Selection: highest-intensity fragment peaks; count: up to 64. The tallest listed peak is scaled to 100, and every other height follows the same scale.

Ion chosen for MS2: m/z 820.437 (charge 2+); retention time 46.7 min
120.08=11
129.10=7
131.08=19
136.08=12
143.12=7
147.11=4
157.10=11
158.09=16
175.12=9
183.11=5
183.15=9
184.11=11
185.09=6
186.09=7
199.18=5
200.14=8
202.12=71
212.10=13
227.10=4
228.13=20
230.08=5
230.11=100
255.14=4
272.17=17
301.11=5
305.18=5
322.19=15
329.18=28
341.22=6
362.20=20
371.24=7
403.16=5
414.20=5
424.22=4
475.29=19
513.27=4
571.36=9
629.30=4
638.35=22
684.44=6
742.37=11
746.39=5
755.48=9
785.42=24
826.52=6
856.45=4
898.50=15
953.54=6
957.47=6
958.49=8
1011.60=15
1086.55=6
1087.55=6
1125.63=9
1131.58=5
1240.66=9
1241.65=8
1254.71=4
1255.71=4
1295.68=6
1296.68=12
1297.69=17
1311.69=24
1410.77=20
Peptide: [+57.0215]-TAVADNLLFYLGSAK (favoured)
Observed mass: 1638.859 Da
Marked peaks:
* 147.11 = y1
* 305.18 = y3
* 362.20 = y4
* 475.29 = y5
* 638.35 = y6
* 785.42 = y7
* 898.50 = y8
* 1011.60 = y9
* 1125.63 = y10
* 1240.66 = y11
* 1311.69 = y12
* 1410.77 = y13
* 230.11 = b2
* 329.18 = b3
* 742.37 = b7
* 129.10 = y1-H2O
* 200.14 = y2-H2O
* 212.10 = b2-H2O
* 131.08 = a1
* 202.12 = a2
* 228.13 = internal NL
* 230.08 = internal DN
* 301.11 = internal ADN
* 341.22 = internal NLL
* 414.20 = internal ADNL
* 424.22 = internal LFY
* 120.08 = F immonium
* 136.08 = Y immonium

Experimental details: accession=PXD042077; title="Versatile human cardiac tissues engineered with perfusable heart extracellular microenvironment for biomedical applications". The sample was obtained from Sus scrofa domesticus. Sample conditions: material: decellularized heart extracellular matrix hydrogel. Digestion of the proteins employed trypsin. Run on Q Exactive HF, fragmented with HCD.